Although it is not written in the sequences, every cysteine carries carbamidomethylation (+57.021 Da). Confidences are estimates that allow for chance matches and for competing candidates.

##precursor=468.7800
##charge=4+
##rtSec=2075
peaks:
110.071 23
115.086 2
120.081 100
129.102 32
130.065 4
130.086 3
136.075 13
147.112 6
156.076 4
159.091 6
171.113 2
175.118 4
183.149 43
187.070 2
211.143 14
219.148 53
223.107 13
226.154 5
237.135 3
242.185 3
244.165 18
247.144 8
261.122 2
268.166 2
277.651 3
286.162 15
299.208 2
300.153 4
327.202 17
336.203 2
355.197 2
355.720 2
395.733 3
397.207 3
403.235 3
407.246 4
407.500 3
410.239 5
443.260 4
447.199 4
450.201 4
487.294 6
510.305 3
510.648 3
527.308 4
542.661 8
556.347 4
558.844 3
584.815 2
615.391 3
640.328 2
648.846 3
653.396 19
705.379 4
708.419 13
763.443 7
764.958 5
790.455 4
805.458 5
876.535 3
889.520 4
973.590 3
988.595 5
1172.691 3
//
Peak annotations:
110.071  imm H
120.081  imm F
129.102  y1-H2O
130.086  y1-NH3
147.112  y1
171.113  int LG
183.149  int PL-CO
187.070  int GE
211.143  int PL
219.148  a2
226.154  y2-H2O
237.135  int VH
242.185  int LK
244.165  y2
247.144  b2
268.166  int PLG
300.153  int LGE
327.202  y6²⁺
336.203  int VVH
355.197  y3-NH3
395.733  y7²⁺
397.207  int PLGE
407.246  b11³⁺
410.239  int PLAQ
443.260  y4
510.305  y14³⁺
542.661  y15³⁺
556.347  y5
558.844  y10²⁺
615.391  y11²⁺
653.396  y6
708.419  y13²⁺
764.958  y14²⁺
790.455  y7
889.520  y8
988.595  y9
Possible peptides:
  FVPLGELKVVHPLAQPK [90%]
Modifications: none
Formula: C90H146N22O21
Monoisotopic mass: 1871.1033 Da
Precursor error: -6.6 ppm
Matched intensity: 77%
Protein: Pro-epidermal growth factor (EGF, P01133)
Protein's organism: Homo sapiens
Observed mass: 1871.091 Da

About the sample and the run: Sample origin: Homo sapiens. Experimental condition: material: urine; clinical group: healthy; extract: protein fraction (ultrafiltration retentate, digested); fraction: fraction 7-9; method: LC-MS/MS, Q Exactive. MS2 fragmentation method: HCD.